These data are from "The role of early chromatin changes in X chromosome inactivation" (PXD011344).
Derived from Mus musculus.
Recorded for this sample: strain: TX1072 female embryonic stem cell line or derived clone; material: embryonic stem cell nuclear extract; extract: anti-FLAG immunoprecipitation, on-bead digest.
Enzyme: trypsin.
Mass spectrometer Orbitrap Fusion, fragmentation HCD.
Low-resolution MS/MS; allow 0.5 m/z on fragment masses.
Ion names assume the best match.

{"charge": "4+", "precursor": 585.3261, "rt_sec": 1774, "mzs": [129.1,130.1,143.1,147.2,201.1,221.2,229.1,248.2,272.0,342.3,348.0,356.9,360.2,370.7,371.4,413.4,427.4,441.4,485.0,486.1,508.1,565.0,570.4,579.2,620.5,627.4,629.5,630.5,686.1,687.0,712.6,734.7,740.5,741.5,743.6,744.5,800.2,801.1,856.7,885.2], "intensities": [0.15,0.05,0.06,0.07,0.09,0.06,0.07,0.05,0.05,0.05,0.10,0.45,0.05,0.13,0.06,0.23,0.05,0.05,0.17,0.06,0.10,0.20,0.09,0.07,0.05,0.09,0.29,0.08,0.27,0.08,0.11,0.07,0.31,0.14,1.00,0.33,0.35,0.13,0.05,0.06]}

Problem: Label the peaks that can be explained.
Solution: y1 = 147.2, y2 = 248.2, y9^2 = 508.1, y11^2 = 629.5, y12^2 = 686.1, y13^2 = 743.6, y14^2 = 800.2, y15^2 = 856.7, y16^2 = 885.2, b2^2 = 143.1, b3 = 342.3, b4 = 441.4, b4^2 = 221.2, b5 = 570.4, b6 = 627.4, b7 = 740.5, b7^2 = 370.7, b8^2 = 427.4, b9^2 = 485.0, y11-H2O^2 = 620.5, a4 = 413.4, a7 = 712.6, a1 or y1-H2O = 129.1, y10^2 or b15^3 = 565.0, b7+i = 741.5

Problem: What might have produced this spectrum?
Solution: RKGVEGLIDIENPNRVAQTTK, probability 0.99